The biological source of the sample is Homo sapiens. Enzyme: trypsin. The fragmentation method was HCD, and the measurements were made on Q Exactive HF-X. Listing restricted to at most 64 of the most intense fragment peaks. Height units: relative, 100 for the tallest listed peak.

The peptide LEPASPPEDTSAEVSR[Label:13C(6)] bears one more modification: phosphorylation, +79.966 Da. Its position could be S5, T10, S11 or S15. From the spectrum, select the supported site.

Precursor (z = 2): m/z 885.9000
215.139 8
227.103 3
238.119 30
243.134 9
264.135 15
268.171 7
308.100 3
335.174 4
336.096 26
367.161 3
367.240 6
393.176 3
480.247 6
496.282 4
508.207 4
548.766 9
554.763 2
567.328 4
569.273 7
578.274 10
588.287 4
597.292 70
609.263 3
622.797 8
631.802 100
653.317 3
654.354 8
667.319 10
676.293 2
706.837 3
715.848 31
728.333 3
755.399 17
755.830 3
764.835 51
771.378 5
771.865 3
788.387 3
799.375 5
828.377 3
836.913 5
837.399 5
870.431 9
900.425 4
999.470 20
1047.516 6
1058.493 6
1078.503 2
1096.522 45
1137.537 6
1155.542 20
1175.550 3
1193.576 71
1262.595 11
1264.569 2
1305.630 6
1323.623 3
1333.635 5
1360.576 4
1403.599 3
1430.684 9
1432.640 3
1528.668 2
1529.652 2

Site assignment: S5 (LEPAS[Phospho]PPEDTSAEVSR[Label:13C(6)]). S5 accounts for y11^2 at 597.292, y10 at 1096.522 and y11 at 1193.576, which T10 cannot do. The modification must be on S5, not on S11, to fit y11^2 at 597.292, y10 at 1096.522 and y11 at 1193.576. Placement on S5 fits y11^2 at 597.292, y10 at 1096.522 and y11 at 1193.576; placement on S15 does not.

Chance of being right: 99%
Annotation:
m/z 215.139: a2
m/z 227.103: internal-EP
m/z 243.134: b2
m/z 268.171: y2
m/z 336.096: internal-PAS[Phospho]
m/z 367.240: y3
m/z 480.247: b5-H3PO4
m/z 496.282: y4
m/z 548.766: y10^2
m/z 588.287: y11-H2O^2
m/z 597.292: y11^2
m/z 631.802: y12-H3PO4^2
m/z 654.354: y6
m/z 667.319: y13-H3PO4^2
m/z 715.848: y14-H3PO4^2
m/z 755.399: y7
m/z 755.830: y14-H2O^2
m/z 764.835: y14^2
m/z 836.913: prec-H3PO4^2
m/z 870.431: y8
m/z 999.470: y9
m/z 1078.503: y10-H2O
m/z 1096.522: y10
m/z 1193.576: y11
m/z 1262.595: y12-H3PO4
m/z 1333.635: y13-H3PO4
m/z 1360.576: y12
m/z 1430.684: y14-H3PO4
m/z 1528.668: y14